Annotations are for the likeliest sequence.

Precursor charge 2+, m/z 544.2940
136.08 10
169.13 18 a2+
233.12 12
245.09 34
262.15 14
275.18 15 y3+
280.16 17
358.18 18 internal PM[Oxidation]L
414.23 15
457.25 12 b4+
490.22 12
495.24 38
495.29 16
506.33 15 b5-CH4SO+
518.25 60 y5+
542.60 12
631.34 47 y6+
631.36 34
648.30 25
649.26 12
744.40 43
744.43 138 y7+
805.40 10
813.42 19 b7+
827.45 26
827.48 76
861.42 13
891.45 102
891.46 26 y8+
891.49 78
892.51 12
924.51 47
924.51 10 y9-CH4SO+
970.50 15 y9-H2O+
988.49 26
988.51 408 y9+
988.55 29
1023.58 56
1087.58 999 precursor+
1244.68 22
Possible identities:
  VPM[Oxidation]LLNEGAK [99%]
Mods: oxidation on M3 | Formula: C47H82N12O15S | Theoretical neutral mass: 1086.5743 Da | Precursor mass error: -0.8 ppm

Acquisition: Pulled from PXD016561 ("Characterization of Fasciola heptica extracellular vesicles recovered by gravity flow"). Sample origin: Fasciola hepatica. The protease used was trypsin.